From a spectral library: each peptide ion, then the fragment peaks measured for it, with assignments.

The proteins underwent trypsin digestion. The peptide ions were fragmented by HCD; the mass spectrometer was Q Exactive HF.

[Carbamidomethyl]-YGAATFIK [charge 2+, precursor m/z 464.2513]
120.081		23 [immonium F]
129.102		20 [y1-H2O]
130.066		5
130.087		11 [y1-NH3]
136.076		40 [immonium Y]
141.103		2
143.118		3
147.044		3
147.113		15 [y1]
148.076		37
149.045		3
159.113		2
167.055		3
173.092		2 [int(AT)]
175.120		6
177.102		7
193.077		2
193.097		100 [a1]
201.124		2
201.992		2
205.097		10
221.128		3 [int(TF-CO)]
226.118		6 [int(AAT-H2O)]
233.092		11
233.164		3 [int(FI-CO)]
242.186		2 [y2-H2O]
244.130		3 [int(AAT)]
249.123		5 [int(TF)]
250.119		3 [a2]
260.197		12 [y2]
261.160		2 [int(FI)]
276.133		3
278.114		8 [b2]
283.141		5
301.151		4 [int(GAAT)]
302.151		6 [int(ATF-H2O)]
304.129		4
320.161		3 [int(ATF)]
343.016		4
349.151		4 [b3]
359.028		8
359.172		2
361.026		44
362.025		3
373.189		3
385.188		2
391.196		2 [int(AATF)]
402.214		3
407.266		7 [y3]
422.111		3
430.208		11
431.086		10
436.265		2
442.208		2
448.218		4
458.202		2
503.225		6 [b5-H2O]
508.315		6 [y4]
543.292		2
579.349		7 [y5]
650.388		6 [y6]
707.408		12 [y7]
719.406		6
800.472		2
Estimated confidence: highly likely, 90%

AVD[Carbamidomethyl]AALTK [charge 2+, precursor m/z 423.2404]
120.081		2
127.087		3
128.035		2
129.103		15 [y1-H2O]
130.087		7 [y1-NH3]
136.076		9
141.065		3
141.102		1
143.083		1 [int(AA)]
143.118		100 [a2]
145.061		9
147.113		13 [y1]
167.093		2
169.097		3
171.077		1
171.113		16 [b2]
175.119		4
183.112		1
185.128		2 [int(AL)]
197.128		2 [int(LT-H2O)]
202.082		1
204.134		2
210.315		1
212.140		1
213.123		1
215.138		2 [int(LT)]
216.097		9 [int(D[Carbamidomethyl]A-CO)]
230.149		6 [y2-H2O]
241.155		3
244.093		29 [int(D[Carbamidomethyl]A)]
244.122		2
248.161		20 [y2]
256.165		2 [int(AAL)]
258.145		3
272.125		3 [int(VD[Carbamidomethyl])]
286.175		3 [int(ALT)]
287.137		1
305.805		2
315.130		44 [int(D[Carbamidomethyl]AA)]
323.815		5
343.162		6 [b3]
343.233		2 [y3-H2O]
345.137		1
357.215		2 [int(AALT)]
361.246		12 [y3]
398.165		2
400.219		3
406.230		2
414.270		2 [y4-H2O]
416.177		2
428.214		5 [int(D[Carbamidomethyl]AAL)]
432.283		12 [y4]
503.319		14 [y5]
511.249		2
529.260		2
533.505		2
574.328		2
600.326		2
602.362		2
657.354		3 [y6-H2O]
658.347		2 [y6-NH3]
664.278		2
675.368		40 [y6]
774.432		1 [y7]
Estimated confidence: highly likely, 90%